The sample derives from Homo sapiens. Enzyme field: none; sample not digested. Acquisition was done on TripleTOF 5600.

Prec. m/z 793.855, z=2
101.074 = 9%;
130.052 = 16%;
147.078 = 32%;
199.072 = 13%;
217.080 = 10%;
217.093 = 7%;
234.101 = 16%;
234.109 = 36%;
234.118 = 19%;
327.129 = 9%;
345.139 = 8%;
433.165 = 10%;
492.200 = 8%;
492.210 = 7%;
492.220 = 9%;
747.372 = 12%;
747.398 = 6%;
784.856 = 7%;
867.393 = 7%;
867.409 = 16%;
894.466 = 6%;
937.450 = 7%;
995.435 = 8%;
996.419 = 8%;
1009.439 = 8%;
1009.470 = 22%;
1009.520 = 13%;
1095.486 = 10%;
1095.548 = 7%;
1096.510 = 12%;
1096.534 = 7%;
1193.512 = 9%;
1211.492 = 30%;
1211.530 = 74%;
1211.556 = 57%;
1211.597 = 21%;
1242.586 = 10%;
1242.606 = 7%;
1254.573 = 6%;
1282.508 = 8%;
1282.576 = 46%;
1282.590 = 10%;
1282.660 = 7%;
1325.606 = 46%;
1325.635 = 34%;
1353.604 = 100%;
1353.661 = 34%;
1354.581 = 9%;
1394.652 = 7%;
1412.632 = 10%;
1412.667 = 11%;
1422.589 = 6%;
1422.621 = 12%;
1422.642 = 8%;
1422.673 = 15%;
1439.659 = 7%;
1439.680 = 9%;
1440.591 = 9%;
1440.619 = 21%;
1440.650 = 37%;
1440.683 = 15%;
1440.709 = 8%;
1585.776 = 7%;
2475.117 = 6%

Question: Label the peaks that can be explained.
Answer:
y1: 147.078
y2: 234.109
y9: 996.419
y10: 1095.486
y11: 1242.586
b2: 217.080
b3: 345.139
b4: 492.210
b6: 747.372
b8: 1009.470
b9: 1096.510
b10: 1211.530
b11: 1282.576
b12: 1353.604
b13: 1440.650
y1-NH3: 130.052
b2-H2O: 199.072
b3-H2O: 327.129
b10-H2O: 1193.512
b13-H2O: 1422.621
a11: 1254.573
a12: 1325.606
a13: 1412.632
parent-H2O++: 784.856

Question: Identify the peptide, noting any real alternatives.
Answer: DTQFVRFDSDAASQ
Reliability: very high, 99%

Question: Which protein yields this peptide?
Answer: HLA class I histocompatibility antigen, A alpha chain (HLA-A, P04439), residues 54 to 67.

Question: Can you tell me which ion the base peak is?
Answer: That peak, m/z 1353.604, is b12: the first 12 residues (DTQFVRFDSDAA), charge 1+.